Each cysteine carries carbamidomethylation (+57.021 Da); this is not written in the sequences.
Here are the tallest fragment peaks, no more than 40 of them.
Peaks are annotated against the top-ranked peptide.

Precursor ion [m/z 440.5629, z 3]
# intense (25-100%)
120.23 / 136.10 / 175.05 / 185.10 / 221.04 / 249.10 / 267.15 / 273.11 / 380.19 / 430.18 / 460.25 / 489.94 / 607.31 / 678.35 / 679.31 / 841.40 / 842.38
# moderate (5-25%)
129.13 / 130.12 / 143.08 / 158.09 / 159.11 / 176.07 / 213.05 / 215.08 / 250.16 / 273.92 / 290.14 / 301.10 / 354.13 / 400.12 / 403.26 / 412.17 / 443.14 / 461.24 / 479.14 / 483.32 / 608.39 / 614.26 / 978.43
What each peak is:
- 175.05: y1
- 290.14: y2
- 403.26: y3
- 460.25: y4
- 607.31: y5
- 678.35: y6
- 841.40: y7
- 978.43: y8
- 489.94: y8(2+)
- 213.05: b2
- 479.14: b4
- 158.09: y1-NH3
- 273.11: y2-NH3
- 443.14: y4-NH3
- 412.17: y7-H2O(2+)
- 185.10: a2
- 120.23: imm. F
- 136.10: imm. Y
- 608.39: y5 iso1
- 679.31: y6 iso1
- 842.38: y7 iso1
Putative IDs:
1. VIEHYAFGIDR - 99%
Mods: none; Molecular formula: C61H90N16O17; Calculated monoisotopic mass: 1318.6670 Da; Matched intensity: 67%; Cleavages seen: 9 of 10; Precursor neutral mass: 1318.667 Da; Order not shown by the fragments: V1-I2

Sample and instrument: Taxonomy: Mycolicibacterium smegmatis. Recorded for this sample: material: whole cells; medium: Middlebrook 7H9; time: mid-exponential phase (OD600 0.8); genotype: nagA deletion mutant. Cleavage enzyme: trypsin. Measured on Orbitrap Fusion. MS2 resolution: low (0.5 m/z tolerance).